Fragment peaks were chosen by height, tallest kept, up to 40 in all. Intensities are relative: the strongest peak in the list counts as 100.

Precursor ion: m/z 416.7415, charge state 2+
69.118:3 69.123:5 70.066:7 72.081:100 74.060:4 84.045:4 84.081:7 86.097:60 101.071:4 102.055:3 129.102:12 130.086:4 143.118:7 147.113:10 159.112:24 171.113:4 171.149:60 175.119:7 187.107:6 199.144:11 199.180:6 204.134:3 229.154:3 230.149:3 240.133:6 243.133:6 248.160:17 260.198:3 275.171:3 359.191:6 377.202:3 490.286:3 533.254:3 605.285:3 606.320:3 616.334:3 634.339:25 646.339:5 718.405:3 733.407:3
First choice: VVGSLETK [0.99]
Calculated monoisotopic mass: 831.4702 Da | Cleavages seen: 6 of 7 | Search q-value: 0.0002 | Species: Danio rerio | Observed mass: 831.468 Da | Order taken from the database: G3-S4
Peak identities: 72.081: imm. V | 74.060: imm. T | 84.045: imm. E-H2O | 84.081: imm. K-NH3 | 86.097: imm. L/I | 102.055: imm. E | 129.102: y1-H2O | 130.086: y1-NH3 | 147.113: y1 | 171.149: a2 | 199.144: b2 | 230.149: y2-H2O | 243.133: internal LE | 248.160: y2 | 359.191: y3-H2O | 377.202: y3 | 490.286: y4 | 616.334: y6-H2O | 634.339: y6 | 733.407: y7

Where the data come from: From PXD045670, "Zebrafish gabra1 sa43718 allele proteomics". Organism of origin: Danio rerio. Recorded for this sample: material: whole brain homogenate. Digestion of the proteins employed trypsin. Recorded on Q Exactive.